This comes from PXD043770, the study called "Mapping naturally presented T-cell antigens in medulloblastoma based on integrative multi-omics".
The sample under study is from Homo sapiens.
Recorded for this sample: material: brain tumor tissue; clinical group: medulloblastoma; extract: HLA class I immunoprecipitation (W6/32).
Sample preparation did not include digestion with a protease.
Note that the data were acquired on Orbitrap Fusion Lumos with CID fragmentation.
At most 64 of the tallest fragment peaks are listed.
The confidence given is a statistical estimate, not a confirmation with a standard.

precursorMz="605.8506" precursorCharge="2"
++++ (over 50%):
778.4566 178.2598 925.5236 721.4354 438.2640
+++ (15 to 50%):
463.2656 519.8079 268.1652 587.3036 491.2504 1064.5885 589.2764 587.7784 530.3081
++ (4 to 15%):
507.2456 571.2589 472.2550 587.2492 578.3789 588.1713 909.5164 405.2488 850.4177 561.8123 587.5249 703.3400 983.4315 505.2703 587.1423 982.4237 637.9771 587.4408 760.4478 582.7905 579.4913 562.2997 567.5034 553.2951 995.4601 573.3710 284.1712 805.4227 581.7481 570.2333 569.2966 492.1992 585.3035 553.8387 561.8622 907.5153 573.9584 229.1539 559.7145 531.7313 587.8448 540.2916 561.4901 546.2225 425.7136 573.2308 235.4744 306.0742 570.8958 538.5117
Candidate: ATIFGPNLLHK
Match confidence: 0.99
Chemical formula: C57H91N15O14; Precursor mass error: -0.3 ppm; Explained intensity: 41%
Labelled peaks: 268.1652 b3-H2O+ | 284.1712 y2+ | 463.2656 y8++ | 472.2550 b5-H2O+ | 519.8079 y9++ | 721.4354 y6+ | 778.4566 y7+ | 909.5164 b9-H2O+ | 925.5236 y8+ | 1064.5885 b10+